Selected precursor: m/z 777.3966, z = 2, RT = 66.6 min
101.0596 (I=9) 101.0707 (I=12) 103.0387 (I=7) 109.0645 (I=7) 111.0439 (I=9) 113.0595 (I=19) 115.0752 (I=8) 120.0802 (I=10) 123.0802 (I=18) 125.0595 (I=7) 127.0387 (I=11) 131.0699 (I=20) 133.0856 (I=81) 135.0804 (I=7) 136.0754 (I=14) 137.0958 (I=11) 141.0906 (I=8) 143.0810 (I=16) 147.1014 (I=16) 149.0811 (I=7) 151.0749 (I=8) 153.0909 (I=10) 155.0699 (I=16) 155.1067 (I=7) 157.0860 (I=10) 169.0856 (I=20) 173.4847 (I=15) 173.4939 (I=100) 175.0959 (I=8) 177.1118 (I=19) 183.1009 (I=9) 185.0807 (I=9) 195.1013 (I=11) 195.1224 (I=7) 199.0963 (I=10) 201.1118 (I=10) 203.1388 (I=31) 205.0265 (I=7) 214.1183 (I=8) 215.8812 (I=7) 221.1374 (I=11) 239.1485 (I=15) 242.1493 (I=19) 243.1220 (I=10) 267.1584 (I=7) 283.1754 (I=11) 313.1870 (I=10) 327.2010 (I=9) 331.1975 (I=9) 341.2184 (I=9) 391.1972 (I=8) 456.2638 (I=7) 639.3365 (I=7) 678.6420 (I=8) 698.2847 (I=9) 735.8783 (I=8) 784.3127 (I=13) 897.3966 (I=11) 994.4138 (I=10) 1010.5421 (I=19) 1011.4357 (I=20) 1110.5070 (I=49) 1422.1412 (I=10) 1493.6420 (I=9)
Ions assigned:
101.0707,Q immonium
136.0754,Y immonium
143.0810,b2
203.1388,y2
214.1183,b3
313.1870,y3-H2O
331.1975,y3
784.3127,b7
897.3966,b8
994.4138,b9-NH3
1011.4357,b9
1110.5070,b10
First choice: AAAEDYYLNVIQIA
How sure: very high, 99%
Competing matches: n/a
Mods: none
Chemical formula: C71H108N16O23
Monoisotopic mass: 1552.7773 Da
Precursor mass error: +0.9 ppm
Share of listed intensity explained: 22%
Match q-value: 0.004
Neutral mass: 1552.779 Da
Peptide ends: one end was not made by the enzyme

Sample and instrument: The protease here was trypsin. Run on Orbitrap Fusion, fragmented with HCD.